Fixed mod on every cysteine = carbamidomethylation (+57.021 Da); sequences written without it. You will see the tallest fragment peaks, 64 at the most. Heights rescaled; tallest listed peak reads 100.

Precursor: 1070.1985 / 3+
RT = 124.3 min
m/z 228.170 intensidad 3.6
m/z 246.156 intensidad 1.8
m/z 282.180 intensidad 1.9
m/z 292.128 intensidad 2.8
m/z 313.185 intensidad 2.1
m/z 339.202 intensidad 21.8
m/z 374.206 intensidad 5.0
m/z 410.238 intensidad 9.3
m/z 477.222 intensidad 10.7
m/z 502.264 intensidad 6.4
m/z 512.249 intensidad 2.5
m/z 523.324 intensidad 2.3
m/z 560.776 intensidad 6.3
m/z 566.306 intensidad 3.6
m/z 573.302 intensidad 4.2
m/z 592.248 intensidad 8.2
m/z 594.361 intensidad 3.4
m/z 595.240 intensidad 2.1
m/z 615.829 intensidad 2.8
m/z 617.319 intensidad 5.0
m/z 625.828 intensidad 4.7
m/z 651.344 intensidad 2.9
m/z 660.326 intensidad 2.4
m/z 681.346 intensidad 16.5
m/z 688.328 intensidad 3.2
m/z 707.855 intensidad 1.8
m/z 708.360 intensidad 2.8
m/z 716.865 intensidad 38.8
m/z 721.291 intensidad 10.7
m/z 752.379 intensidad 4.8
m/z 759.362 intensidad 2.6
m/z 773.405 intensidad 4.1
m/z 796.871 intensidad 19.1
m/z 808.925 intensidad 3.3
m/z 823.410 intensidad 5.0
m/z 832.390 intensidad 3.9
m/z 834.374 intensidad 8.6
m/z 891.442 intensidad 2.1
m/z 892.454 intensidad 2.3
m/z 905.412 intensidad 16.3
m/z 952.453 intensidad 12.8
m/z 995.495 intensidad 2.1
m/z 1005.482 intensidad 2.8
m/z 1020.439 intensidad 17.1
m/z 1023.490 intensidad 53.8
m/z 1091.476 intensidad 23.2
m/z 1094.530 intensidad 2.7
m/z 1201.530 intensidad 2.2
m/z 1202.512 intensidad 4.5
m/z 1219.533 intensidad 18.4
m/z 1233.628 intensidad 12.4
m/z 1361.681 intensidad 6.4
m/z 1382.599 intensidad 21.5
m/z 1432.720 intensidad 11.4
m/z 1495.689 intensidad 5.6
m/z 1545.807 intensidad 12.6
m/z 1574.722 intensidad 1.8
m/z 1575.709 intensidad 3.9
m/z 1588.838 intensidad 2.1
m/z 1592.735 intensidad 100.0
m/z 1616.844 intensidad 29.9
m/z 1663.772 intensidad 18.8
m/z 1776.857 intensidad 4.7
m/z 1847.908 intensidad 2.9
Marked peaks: y2 +AR 246.156, y4 +CA 477.222, y5 +D 592.248, y6 +E 721.291, y7 +L 834.374, y8 +A 905.412, y9 +D 1020.439, y10 +A 1091.476, y11 +Q 1219.533, y12 +Y 1382.599, y13 +L 1495.689, y14 +P 1592.735, y14++ 796.871, y15 +A 1663.772, y15++ 832.390, y16 +L 1776.857, b5 566.306, b7 +GE 752.379, b8 +A 823.410, b9 +E 952.453, b10 +A 1023.490, b10++ 512.249, b11++ +P 560.776, b12 +L 1233.628, b12++ 617.319, b13 +Q 1361.681, b13++ 681.346, b14 +A 1432.720, b14++ 716.865, b15 +L 1545.807, b15++ 773.405, b16 +A 1616.844, b16++ 808.925, y11-H2O 1201.530, y11-NH3 1202.512, y14-H2O 1574.722, y14-NH3 1575.709, b10-H2O 1005.482, b14-H2O++ 707.855, a10 995.495, a16 1588.838, internal-APL 282.180, internal-YQ 292.128, internal-LQA 313.185, internal-PLQ 339.202, internal-PLY 374.206, internal-APLQ 410.238, internal-PLYQ 502.264, internal-PLQAL 523.324, internal-PLYQA 573.302, internal-PLQALA 594.361, internal-PLYQAD 688.328, b14-H2O++ 13C 708.360
Candidates, best first:
1) MALIHGEAEAPLQALAPLYQADALEDCAAR (99%)
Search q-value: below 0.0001
Species: Pseudomonas aeruginosa

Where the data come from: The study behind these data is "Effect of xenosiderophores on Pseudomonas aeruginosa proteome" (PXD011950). Sampled organism(s): Pseudomonas aeruginosa PAO1. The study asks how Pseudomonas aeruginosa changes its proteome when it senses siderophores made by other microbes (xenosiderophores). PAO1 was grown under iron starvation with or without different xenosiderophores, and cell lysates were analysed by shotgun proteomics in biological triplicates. The sample: strain: PAO1; material: cell lysate; medium: iron-starvation medium. Proteolysis was carried out with trypsin. Note that the instrument was Q Exactive.